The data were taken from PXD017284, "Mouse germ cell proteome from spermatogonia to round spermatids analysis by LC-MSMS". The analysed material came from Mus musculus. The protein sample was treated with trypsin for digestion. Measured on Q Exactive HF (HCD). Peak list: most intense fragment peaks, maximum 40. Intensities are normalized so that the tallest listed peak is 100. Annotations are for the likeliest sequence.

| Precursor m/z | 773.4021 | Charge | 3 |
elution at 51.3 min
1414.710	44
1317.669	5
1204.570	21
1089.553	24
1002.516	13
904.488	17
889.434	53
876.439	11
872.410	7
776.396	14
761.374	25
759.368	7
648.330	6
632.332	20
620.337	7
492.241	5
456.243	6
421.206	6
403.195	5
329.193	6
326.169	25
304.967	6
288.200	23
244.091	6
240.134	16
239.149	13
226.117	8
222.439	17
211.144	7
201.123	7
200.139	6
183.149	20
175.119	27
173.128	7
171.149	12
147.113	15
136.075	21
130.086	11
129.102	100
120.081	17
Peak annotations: y1 +R at 175.119, y2 +L at 288.200, y5 +NTE at 632.332, y6 +E at 761.374, y7 +Q at 889.434, y8 +I at 1002.516, y9 +S at 1089.553, y10 +N(deam) at 1204.570, y11 +L at 1317.669, y12 +P at 1414.710, b3 +KYE at 421.206, b5 +NI at 648.330, b6 +Q at 776.396, b7 +K at 904.488, y7-NH3 at 872.410, b3-H2O at 403.195, b6-NH3 at 759.368, a5 at 620.337, int SI-CO at 173.128, int PL-CO at 183.149, int SI at 201.123, int PL at 211.144, int EN at 244.091, int PLN(deam) at 326.169, imm(Y) at 136.075
Proposed peptide: KYENIQKPLN(deam)SIQENTELR
How sure: 99%
PTMs: deamidation on N10 | Formula: C100H164N28O35 | Monoisotopic mass: 2317.1914 Da | Error: -3.0 ppm | Matched intensity: 63% | Species: Mus musculus | Precursor neutral mass: 2317.184 Da | Order taken from the database: K1-E3, N4-I5, N15-E17